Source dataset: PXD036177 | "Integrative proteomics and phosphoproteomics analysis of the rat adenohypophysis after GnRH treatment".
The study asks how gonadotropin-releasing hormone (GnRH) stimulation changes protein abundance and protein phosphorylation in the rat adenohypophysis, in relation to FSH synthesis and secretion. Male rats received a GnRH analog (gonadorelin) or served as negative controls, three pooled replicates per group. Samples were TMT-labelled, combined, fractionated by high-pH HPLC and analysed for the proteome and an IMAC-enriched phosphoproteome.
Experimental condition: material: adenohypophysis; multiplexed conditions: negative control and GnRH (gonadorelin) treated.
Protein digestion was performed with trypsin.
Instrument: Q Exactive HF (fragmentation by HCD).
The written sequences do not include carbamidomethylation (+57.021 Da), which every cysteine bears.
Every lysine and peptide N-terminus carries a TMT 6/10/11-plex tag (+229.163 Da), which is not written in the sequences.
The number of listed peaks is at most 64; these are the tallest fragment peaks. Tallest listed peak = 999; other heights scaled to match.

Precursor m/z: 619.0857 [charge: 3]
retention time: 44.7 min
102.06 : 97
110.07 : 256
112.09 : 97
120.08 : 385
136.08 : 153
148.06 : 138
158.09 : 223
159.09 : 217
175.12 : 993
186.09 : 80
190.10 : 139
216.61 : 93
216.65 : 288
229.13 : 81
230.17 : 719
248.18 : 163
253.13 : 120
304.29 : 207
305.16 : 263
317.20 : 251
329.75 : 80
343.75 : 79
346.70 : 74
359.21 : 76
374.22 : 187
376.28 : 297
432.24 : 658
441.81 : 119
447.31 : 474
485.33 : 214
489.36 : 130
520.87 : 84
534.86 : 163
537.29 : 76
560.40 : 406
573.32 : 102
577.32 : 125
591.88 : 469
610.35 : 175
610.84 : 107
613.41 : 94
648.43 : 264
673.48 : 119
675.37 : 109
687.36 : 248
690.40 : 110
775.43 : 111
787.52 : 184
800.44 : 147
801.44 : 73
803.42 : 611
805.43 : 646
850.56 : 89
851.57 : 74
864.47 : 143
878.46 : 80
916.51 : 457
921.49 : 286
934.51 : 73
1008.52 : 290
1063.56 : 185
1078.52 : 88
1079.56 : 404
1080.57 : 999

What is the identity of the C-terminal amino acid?
Lysine [K].

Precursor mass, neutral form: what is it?
The expression (m/z − 1.00728) × 3 evaluates to 1854.235 Da.

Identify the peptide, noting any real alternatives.
  KVPVSVNLLAK, probability 99%

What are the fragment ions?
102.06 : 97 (n/a)
110.07 : 256 (n/a)
112.09 : 97 (n/a)
120.08 : 385 (n/a)
136.08 : 153 (n/a)
148.06 : 138 (n/a)
158.09 : 223 (n/a)
159.09 : 217 (n/a)
175.12 : 993 (n/a)
186.09 : 80 (n/a)
190.10 : 139 (n/a)
216.61 : 93 (n/a)
216.65 : 288 (n/a)
229.13 : 81 (n/a)
230.17 : 719 (tag ion)
248.18 : 163 (n/a)
253.13 : 120 (n/a)
304.29 : 207 (n/a)
305.16 : 263 (n/a)
317.20 : 251 (n/a)
329.75 : 80 (n/a)
343.75 : 79 (b2(2+))
346.70 : 74 (n/a)
359.21 : 76 (n/a)
374.22 : 187 (n/a)
376.28 : 297 (y1)
432.24 : 658 (n/a)
441.81 : 119 (b4(2+))
447.31 : 474 (y2)
485.33 : 214 (b5(2+))
489.36 : 130 (n/a)
520.87 : 84 (n/a)
534.86 : 163 (b6(2+))
537.29 : 76 (n/a)
560.40 : 406 (y3)
573.32 : 102 (n/a)
577.32 : 125 (n/a)
591.88 : 469 (b7(2+))
610.35 : 175 (n/a)
610.84 : 107 (n/a)
613.41 : 94 (precursor-NH3(3+))
648.43 : 264 (b8(2+))
673.48 : 119 (y4)
675.37 : 109 (n/a)
687.36 : 248 (n/a)
690.40 : 110 (n/a)
775.43 : 111 (n/a)
787.52 : 184 (y5)
800.44 : 147 (n/a)
801.44 : 73 (n/a)
803.42 : 611 (n/a)
805.43 : 646 (n/a)
850.56 : 89 (n/a)
851.57 : 74 (n/a)
864.47 : 143 (n/a)
878.46 : 80 (n/a)
916.51 : 457 (n/a)
921.49 : 286 (n/a)
934.51 : 73 (n/a)
1008.52 : 290 (n/a)
1063.56 : 185 (n/a)
1078.52 : 88 (n/a)
1079.56 : 404 (n/a)
1080.57 : 999 (n/a)
Likely interfering peptide: EAFIDWAR/2 at m/z 618.84, with y1 175.12, y3 432.24, b3 577.32, b4 690.40, b5 805.43